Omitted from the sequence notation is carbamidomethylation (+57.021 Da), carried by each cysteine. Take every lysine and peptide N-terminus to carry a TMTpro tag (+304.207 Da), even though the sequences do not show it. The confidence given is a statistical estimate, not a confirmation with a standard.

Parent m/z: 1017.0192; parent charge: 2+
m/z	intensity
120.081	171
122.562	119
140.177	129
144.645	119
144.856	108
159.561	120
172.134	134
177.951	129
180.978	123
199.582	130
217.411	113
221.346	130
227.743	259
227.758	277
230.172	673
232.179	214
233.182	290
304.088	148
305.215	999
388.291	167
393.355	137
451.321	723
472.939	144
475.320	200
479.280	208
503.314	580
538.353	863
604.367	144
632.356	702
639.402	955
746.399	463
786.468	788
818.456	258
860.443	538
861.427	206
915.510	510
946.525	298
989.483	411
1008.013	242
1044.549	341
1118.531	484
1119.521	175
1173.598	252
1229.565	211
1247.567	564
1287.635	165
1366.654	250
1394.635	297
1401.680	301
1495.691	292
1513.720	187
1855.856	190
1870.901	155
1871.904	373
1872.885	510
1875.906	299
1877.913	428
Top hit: PTENNEEEFTSK
P(correct): 99%
Lower-ranked matches: n/a
Modified residues: only the fixed ones
Chemical formula: C75[13C]14H139N17[15N]4O32
Theoretical neutral mass: 2032.0246 Da
Precursor mass error: -0.4 ppm
Matched intensity: 61%
Bonds covered: 10 of 11
From protein: Eukaryotic translation initiation factor 5B (EIF5B, O60841)
Residues: 83-94
Species: Homo sapiens
Observed mass: 2032.024 Da
Residues the ladder does not order: P1-T2
Assignments:
* 451.321 = y1+ +K
* 538.353 = y2+ +S
* 639.402 = y3+ +T
* 786.468 = y4+ +F
* 915.510 = y5+ +E
* 1044.549 = y6+ +E
* 1173.598 = y7+ +E
* 1287.635 = y8+ +N
* 1401.680 = y9+ +N
* 503.314 = b2+ +PT
* 632.356 = b3+ +E
* 746.399 = b4+ +N
* 860.443 = b5+ +N
* 989.483 = b6+ +E
* 1118.531 = b7+ +E
* 1247.567 = b8+ +E
* 1394.635 = b9+ +F
* 1495.691 = b10+ +T
* 1229.565 = b8-H2O+
* 475.320 = a2+
* 604.367 = a3+
* 1008.013 = precursor-H2O++
* 120.081 = imm(F)
* 305.215 = cleaved tag

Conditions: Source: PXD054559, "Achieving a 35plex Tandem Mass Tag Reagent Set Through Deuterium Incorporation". In terms of species, the sample is from Homo sapiens. Experimental condition: material: cells. Proteolysis was carried out with trypsin. Fragmentation used: HCD.